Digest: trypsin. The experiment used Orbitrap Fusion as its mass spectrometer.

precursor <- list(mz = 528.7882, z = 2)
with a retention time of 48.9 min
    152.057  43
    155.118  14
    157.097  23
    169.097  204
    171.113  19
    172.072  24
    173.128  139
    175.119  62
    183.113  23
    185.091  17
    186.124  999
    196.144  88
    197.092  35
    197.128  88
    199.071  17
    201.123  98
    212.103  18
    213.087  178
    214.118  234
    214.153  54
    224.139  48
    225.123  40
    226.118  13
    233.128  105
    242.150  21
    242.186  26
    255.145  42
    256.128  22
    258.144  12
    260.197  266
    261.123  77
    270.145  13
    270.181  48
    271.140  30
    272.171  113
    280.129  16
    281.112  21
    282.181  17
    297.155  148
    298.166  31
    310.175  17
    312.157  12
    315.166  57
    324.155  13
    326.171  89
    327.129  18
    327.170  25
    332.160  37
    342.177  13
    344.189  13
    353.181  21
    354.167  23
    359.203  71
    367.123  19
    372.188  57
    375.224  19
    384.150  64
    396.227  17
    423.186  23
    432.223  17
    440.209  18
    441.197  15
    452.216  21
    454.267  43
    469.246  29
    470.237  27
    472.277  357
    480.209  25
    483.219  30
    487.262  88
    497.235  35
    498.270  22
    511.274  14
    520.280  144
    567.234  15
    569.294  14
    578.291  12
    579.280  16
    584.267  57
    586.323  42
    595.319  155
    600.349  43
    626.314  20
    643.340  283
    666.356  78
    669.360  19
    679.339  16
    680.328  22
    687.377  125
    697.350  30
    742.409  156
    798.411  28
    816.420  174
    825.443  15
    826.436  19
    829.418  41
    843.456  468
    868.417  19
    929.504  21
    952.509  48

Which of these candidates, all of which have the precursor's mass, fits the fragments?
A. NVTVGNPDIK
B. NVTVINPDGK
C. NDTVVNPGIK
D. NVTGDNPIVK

A

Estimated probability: 0.99
Fragment annotation: 157.097 is internal-VG, 172.072 is internal-GN, 173.128 is internal-VT-CO, 183.113 is internal-VT-H2O, 185.091 is internal-PD-CO, 186.124 is a2, 197.092 is b2-NH3, 201.123 is internal-VT, 212.103 is internal-NP, 213.087 is internal-PD, 214.118 is b2, 242.186 is y2-H2O, 258.144 is internal-TVG, 260.197 is y2, 271.140 is internal-VGN, 297.155 is b3-H2O, 315.166 is b3, 326.171 is internal-PDI, 327.129 is internal-NPD, 372.188 is internal-TVGN, 375.224 is y3, 384.150 is internal-GNPD, 396.227 is b4-H2O, 454.267 is y4-H2O, 472.277 is y4, 569.294 is y5-NH3, 586.323 is y5, 626.314 is y6-NH3, 643.340 is y6, 742.409 is y7, 825.443 is y8-H2O, 826.436 is y8-NH3, 843.456 is y8
Apparently also in the isolation window: QLESLQSPR, 2+, precursor 529.29. Ions: 175.119 is y1, 242.150 is b2, 272.171 is y2, 359.203 is y3, 487.262 is y4, 600.349 is y5, 687.377 is y6, 816.420 is y7, 929.504 is y8